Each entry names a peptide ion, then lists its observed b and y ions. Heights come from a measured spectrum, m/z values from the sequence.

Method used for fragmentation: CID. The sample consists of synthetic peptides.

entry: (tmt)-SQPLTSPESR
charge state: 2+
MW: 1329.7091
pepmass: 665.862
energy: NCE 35
# mass, Relative intensity, annotation
262.151, 550, y2+
317.202, 180, b1+
445.261, 450, b2+
488.246, 120, y4+
542.314, 20, b3+
575.278, 120, y5+
655.398, 170, b4+
676.326, 80, y6+
756.445, 260, b5+
789.410, 40, y7+
843.477, 360, b6+
886.463, 1000, y8+
940.530, 10, b7+
1014.521, 150, y9+
1069.573, 940, b8+
1156.605, 120, b9+

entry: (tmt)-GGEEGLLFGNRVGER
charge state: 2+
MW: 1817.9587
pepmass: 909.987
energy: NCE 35
# mass, Relative intensity, annotation
344.213, 26, b2+
460.251, 79, y4+
473.256, 184, b3+
580.830, 26, y10++
602.298, 368, b4+
609.341, 79, y11++
659.320, 79, b5+
673.862, 211, y12++
680.365, 53, b11++
730.395, 53, y6+
738.384, 105, y13++
758.409, 105, b13++
766.894, 79, y14++
772.404, 211, b6+
787.417, 53, y7+
822.931, 1000, b14++
885.488, 395, b7+
934.485, 79, y8+
1032.556, 132, b8+
1047.569, 79, y9+
1089.578, 26, b9+
1160.653, 53, y10+
1203.621, 79, b10+
1217.675, 290, y11+
1346.718, 79, y12+
1359.722, 53, b11+
1458.790, 53, b12+
1475.760, 53, y13+
1515.812, 26, b13+
1644.854, 474, b14+

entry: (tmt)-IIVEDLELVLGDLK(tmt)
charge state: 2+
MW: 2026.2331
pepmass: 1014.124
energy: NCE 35
# mass, Relative intensity, annotation
343.254, 200, b1+
376.276, 1000, y1+
456.338, 400, b2+
489.360, 800, y2+
661.408, 400, y4+
672.403, 200, y10++
684.449, 200, b4+
736.924, 200, y11++
774.492, 600, y5+
799.476, 600, b5+
873.561, 400, y6+
912.560, 400, b6+
986.645, 400, y7+
1041.603, 400, b7+
1154.687, 400, b8+
1228.771, 400, y9+
1253.755, 400, b9+
1538.888, 200, b12+

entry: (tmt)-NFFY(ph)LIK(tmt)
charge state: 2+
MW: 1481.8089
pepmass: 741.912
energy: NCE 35
# mass, Relative intensity, annotation
344.213, 550, b1+
376.276, 1000, y1+
489.360, 300, y2+
491.282, 580, b2+
496.775, 10, y5++
570.309, 40, y6++
602.444, 300, y3+
638.350, 340, b3+
845.474, 320, y4+
881.380, 260, b4+
992.542, 770, y5+
994.464, 440, b5+
1107.548, 810, b6+
1139.610, 600, y6+

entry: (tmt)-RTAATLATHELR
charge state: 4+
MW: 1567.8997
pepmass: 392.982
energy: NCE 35
# mass, Relative intensity, annotation
175.119, 190, y1+
193.639, 30, b1++
244.163, 40, b2++
277.656, 610, y4++
279.682, 20, b3++
280.496, 20, y7+++
288.203, 390, y2+
314.179, 40, y8+++
315.200, 90, b4++
328.180, 140, y5++
337.858, 20, y9+++
361.537, 50, y10+++
363.698, 110, y6++
365.724, 170, b5++
384.894, 320, b9+++
386.271, 140, b1+
417.246, 630, y3+
420.240, 20, y7++
422.266, 650, b6++
427.909, 280, b10+++
457.785, 1000, b7++
465.603, 80, b11+++
470.764, 120, y8++
487.319, 40, b2+
506.283, 50, y9++
508.309, 790, b8++
541.801, 40, y10++
554.305, 320, y4+
576.838, 40, b9++
592.325, 10, y11++
629.393, 40, b4+
655.352, 70, y5+
726.389, 30, y6+
730.441, 20, b5+
843.525, 10, b6+
914.562, 10, b7+

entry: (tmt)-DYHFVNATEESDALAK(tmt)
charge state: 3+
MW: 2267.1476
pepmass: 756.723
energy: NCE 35
# mass, Relative intensity, annotation
316.221, 20, y4++
323.163, 20, b3++
345.197, 60, b1+
376.276, 290, y1+
396.698, 30, b4++
446.232, 40, b5++
447.313, 560, y2+
503.253, 40, b6++
508.260, 10, b2+
538.772, 110, b7++
560.397, 340, y3+
589.296, 50, b8++
596.817, 10, y9++
631.434, 180, y4+
632.335, 70, y10++
645.319, 80, b3+
653.817, 140, b9++
689.357, 10, y11++
718.338, 260, b10++
738.891, 60, y12++
746.461, 110, y5+
761.854, 30, b11++
792.388, 50, b4+
819.368, 490, b12++
833.493, 140, y6+
854.886, 950, b13++
891.456, 50, b5+
911.428, 1000, b14++
946.947, 650, b15++
962.536, 80, y7+
1005.499, 20, b6+
1076.536, 20, b7+
1091.578, 50, y8+
1192.626, 30, y9+
1263.663, 10, y10+
1306.627, 20, b9+

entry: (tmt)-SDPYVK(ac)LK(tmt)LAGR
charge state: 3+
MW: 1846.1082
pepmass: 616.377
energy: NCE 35
# mass, Relative intensity, annotation
317.202, 20, b1+
416.262, 10, y4+
432.229, 420, b2+
481.263, 10, b6++
529.282, 20, b3+
578.392, 10, y8++
692.345, 20, b4+
708.450, 1000, y10++
716.434, 50, b8++
773.519, 40, y5+
791.414, 10, b5+
808.495, 50, b10++
837.006, 60, b11++

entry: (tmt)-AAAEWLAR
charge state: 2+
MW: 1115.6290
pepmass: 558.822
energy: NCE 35
# mass, Relative intensity, annotation
175.119, 190, y1+
246.156, 30, y2+
273.163, 110, y4++
301.207, 210, b1+
359.240, 40, y3+
372.244, 210, b2+
373.203, 20, y6++
443.282, 280, b3+
572.324, 1000, b4+
674.362, 80, y5+
745.399, 170, y6+
758.403, 720, b5+
816.436, 370, y7+
871.488, 530, b6+
942.525, 410, b7+

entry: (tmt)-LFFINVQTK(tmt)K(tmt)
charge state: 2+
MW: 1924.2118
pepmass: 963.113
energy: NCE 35
# mass, Relative intensity, annotation
343.254, 366, b1+
376.276, 585, y1+
490.323, 390, b2+
531.358, 73, y5++
588.379, 122, y6++
637.391, 610, b3+
644.921, 268, y7++
718.456, 268, y8++
733.534, 610, y2+
750.475, 1000, b4+
775.479, 463, b9++
791.990, 390, y9++
834.581, 659, y3+
864.518, 756, b5+
962.640, 24, y4+
1061.708, 366, y5+
1091.645, 390, b7+
1175.751, 902, y6+
1192.693, 219, b8+
1288.835, 537, y7+
1435.904, 293, y8+
1549.951, 244, b9+
1582.972, 488, y9+

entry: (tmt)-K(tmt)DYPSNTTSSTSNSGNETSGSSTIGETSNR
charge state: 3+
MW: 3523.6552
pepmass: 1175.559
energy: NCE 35
# mass, Relative intensity, annotation
351.731, 271, b2++
376.194, 49, y3+
433.263, 25, b3++
477.242, 185, y4+
481.789, 12, b4++
525.305, 25, b5++
582.327, 62, b6++
587.428, 111, b1+
606.284, 111, y5+
632.851, 173, b7++
648.805, 12, y13++
663.306, 852, y6+
683.374, 185, b8++
702.455, 481, b2+
726.890, 210, b9++
770.348, 86, y15++
776.390, 259, y7+
798.858, 99, y16++
820.930, 161, b11++
842.374, 49, y17++
864.446, 111, b12++
865.518, 259, b3+
877.437, 259, y8+
899.396, 49, y18++
921.468, 333, b13++
942.912, 74, y19++
964.469, 444, y9+
964.984, 111, b14++
993.436, 210, y20++
1036.952, 86, y21++
1049.603, 222, b5+
1050.516, 222, b16++
1051.501, 185, y10+
1108.523, 432, y11+
1115.037, 1000, b17++
1130.992, 296, y23++
1163.646, 161, b6+
1195.555, 407, y12+
1209.077, 210, b19++
1237.588, 271, b20++
1238.537, 99, y25++
1264.694, 62, b7+
1281.104, 198, b21++
1296.603, 481, y13+
1324.620, 136, b22++
1330.579, 86, y27++
1365.741, 296, b8+
1375.144, 321, b23++
1412.111, 123, y28++
1425.645, 185, y14+
1431.686, 876, b24++
1452.773, 136, b9+
1460.196, 111, b25++
1524.718, 370, b26++
1539.806, 198, b10+
1575.242, 123, b27++
1596.710, 210, y16+
1618.758, 49, b28++
1640.853, 136, b11+
1675.779, 173, b29++
1683.742, 198, y17+
1727.885, 37, b12+
1797.785, 62, y18+
1884.817, 86, y19+
1985.982, 25, b15+

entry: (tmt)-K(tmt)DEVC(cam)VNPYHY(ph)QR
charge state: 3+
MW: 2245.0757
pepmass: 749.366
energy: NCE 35
# mass, Relative intensity, annotation
273.607, 20, y3++
294.218, 20, b1++
303.178, 60, y2+
342.137, 50, y4++
351.731, 580, b2++
416.252, 190, b3++
423.668, 30, y5++
465.787, 120, b4++
472.195, 190, y6++
529.216, 120, y7++
546.207, 560, y3+
578.750, 60, y8++
587.428, 110, b1+
595.336, 240, b6++
652.358, 1000, b7++
658.766, 40, y9++
683.266, 270, y4+
700.884, 590, b8++
702.455, 300, b2+
708.300, 170, y10++
772.821, 40, y11++
782.416, 120, b9++
830.335, 40, y12++
831.498, 50, b3+
846.329, 110, y5+
850.945, 140, b10++
930.566, 100, b4+
943.382, 480, y6+
972.460, 60, b11++
1036.489, 160, b12++
1057.425, 140, y7+
1090.597, 20, b5+
1156.494, 80, y8+
1189.665, 60, b6+
1303.708, 80, b7+
1316.524, 10, y9+
1415.593, 20, y10+
1544.635, 20, y11+